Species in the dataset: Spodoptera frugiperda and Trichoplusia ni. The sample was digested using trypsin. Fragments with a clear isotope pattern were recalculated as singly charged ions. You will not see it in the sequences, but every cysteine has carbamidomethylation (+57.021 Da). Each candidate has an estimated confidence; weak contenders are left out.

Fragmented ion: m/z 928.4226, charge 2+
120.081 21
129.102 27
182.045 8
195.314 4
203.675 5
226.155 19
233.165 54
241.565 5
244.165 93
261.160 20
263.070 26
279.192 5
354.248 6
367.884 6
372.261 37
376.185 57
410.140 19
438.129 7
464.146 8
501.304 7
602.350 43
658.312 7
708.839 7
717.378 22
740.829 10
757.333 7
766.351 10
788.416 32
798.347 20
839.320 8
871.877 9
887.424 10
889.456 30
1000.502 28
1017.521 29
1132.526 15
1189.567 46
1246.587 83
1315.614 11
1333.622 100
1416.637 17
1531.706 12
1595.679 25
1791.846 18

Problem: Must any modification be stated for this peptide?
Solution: Yes, it bears oxidation on M4.

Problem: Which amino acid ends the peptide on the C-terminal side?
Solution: It is lysine (K).

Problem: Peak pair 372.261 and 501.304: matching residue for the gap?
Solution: The observed gap, 129.043, agrees with the residue mass of glutamate (E), 129.043.

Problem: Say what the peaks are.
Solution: 244.165 [y2 +PK]; 372.261 [y3 +K]; 501.304 [y4 +E]; 602.350 [y5 +T]; 717.378 [y6 +D]; 788.416 [y7 +A]; 889.456 [y8 +T]; 1017.521 [y9 +Q]; 1189.567 [y11 +GD]; 1246.587 [y12 +G]; 1333.622 [y13 +S]; 740.829 [y14^2 +M[Oxidation]]; 1595.679 [y15 +D]; 798.347 [y15^2]; 871.877 [y16^2 +F]; 261.160 [b2 +IF]; 376.185 [b3 +D]; 839.320 [b8]; 129.102 [y1-H2O]; 226.155 [y2-H2O]; 354.248 [y3-H2O]; 1000.502 [y9-NH3]; 1315.614 [y13-H2O]; 658.312 [y13-H2O^2]; 766.351 [y15-CH4SO^2]; 233.165 [a2]; 263.070 [internal DM[Oxidation]]; 410.140 [internal FDM[Oxidation]]; 120.081 [imm. F]

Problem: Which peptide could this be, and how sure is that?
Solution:
  IFDM[Oxidation]SGGDQTADTEKPK | 98%

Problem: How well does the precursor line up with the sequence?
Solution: Using the theoretical m/z of 928.4226, one obtains an error of 0.0 ppm.

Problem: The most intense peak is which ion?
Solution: For m/z 1333.622, the assignment is y13: the last 13 residues (SGGDQTADTEKPK), charge 1+.

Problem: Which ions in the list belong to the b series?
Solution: b2, b3 and b8.

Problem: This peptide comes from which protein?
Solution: Rab proteins geranylgeranyltransferase component A (LOC113508531, A0A7E5X2K3, Trichoplusia ni), residues 424 to 440.